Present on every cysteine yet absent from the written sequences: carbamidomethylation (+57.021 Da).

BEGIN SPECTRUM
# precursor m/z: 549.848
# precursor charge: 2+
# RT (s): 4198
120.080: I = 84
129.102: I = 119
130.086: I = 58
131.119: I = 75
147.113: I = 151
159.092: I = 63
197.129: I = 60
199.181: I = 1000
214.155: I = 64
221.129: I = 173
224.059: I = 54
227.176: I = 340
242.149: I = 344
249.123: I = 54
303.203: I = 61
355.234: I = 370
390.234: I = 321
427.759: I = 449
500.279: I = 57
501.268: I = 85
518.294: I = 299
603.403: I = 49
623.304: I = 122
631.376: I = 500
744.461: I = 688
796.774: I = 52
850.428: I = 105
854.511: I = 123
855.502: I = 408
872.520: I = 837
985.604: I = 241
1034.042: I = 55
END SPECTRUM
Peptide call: ILQLIQSGVK
Confidence in the match: very high
Runners-up: nothing close
Bond coverage: 8 of 9; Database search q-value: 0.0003; Protein match: Probable methylmalonate-semialdehyde/malonate-semialdehyde dehydrogenase [acylating], mitochondrial (RvY_13882-1, A0A1D1VTD7); Species: Ramazzottius varieornatus; Precursor neutral mass: 1097.681 Da; Residues whose order the peaks leave open: G8-V9
Peak identities:
129.102,y(1)-H2O
130.086,y(1)-NH3
147.113,y(1)
199.181,a(2)
214.155,int LQ-CO
227.176,b(2)
242.149,int LQ
303.203,y(3)
355.234,b(3)
390.234,y(4)
427.759,y(8)-H2O++
500.279,y(5)-H2O
501.268,y(5)-NH3
518.294,y(5)
631.376,y(6)
744.461,y(7)
854.511,y(8)-H2O
872.520,y(8)
985.604,y(9)

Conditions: Species listed for the study: Ramazzottius varieornatus and Hypsibius exemplaris. Sample conditions: material: storage cells; treatment: starved 48 h. Digestion was done with trypsin. Recorded with HCD fragmentation (instrument: Orbitrap Exploris 480).